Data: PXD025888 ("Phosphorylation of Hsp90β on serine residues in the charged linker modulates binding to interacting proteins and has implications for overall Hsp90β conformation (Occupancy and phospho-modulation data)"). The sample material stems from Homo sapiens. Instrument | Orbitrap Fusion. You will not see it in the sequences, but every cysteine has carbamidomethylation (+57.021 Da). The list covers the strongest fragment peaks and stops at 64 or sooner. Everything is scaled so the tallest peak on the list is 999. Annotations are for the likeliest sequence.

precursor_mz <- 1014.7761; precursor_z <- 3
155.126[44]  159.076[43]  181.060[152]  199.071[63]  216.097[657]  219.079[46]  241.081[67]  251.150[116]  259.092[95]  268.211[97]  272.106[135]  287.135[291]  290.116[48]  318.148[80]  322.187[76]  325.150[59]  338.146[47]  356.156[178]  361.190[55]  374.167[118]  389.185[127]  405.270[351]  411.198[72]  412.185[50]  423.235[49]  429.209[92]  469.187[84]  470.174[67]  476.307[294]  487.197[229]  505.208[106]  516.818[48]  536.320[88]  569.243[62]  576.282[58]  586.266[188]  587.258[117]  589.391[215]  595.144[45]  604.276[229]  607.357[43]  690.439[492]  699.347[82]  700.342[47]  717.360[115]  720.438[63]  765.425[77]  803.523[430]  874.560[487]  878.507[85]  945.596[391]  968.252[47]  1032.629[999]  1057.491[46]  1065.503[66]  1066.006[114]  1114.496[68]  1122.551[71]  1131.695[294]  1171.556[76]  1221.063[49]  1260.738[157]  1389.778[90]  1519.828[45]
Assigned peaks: 155.126 = y1 | 268.211 = y2 | 405.270 = y3 | 476.307 = y4 | 589.391 = y5 | 690.439 = y6 | 803.523 = y7 | 874.560 = y8 | 945.596 = y9 | 1032.629 = y10 | 516.818 = y10++ | 1131.695 = y11 | 1260.738 = y12 | 1389.778 = y13 | 216.097 = b2 | 287.135 = b3 | 374.167 = b4 | 505.208 = b5 | 604.276 = b6 | 717.360 = b7 | 1114.496 = y20-H3PO4++ | 199.071 = b2-NH3 | 356.156 = b4-H2O | 487.197 = b5-H2O | 586.266 = b6-H2O | 699.347 = b7-H2O | 576.282 = a6 | 159.076 = int(AS) | 219.079 = int(SM) | 241.081 = int(EE-H2O) | 251.150 = int(HL) | 259.092 = int(EE) | 272.106 = int(ASM-H2O) | 290.116 = int(ASM) | 318.148 = int(SMV) | 322.187 = int(LAH) | 389.185 = int(ASMV) | 423.235 = int(TLAH) | 700.342 = b7-H2O M+1
Leading candidate: SQASMVINS(+79.97)DT(+79.97)DDEEEVSAALTLAHLK(+8.01) (confidence 99%)
Calculated monoisotopic mass: 3041.3069 Da | Precursor mass error: -0.1 ppm | Matched intensity: 81% | Backbone bonds with an ion: 19 of 26 | Source protein: Mediator of DNA damage checkpoint protein 1 (MDC1, Q14676) | Location: 394-420 | Protein's organism: Homo sapiens | Order not shown by the fragments: S1-Q2, N8-E14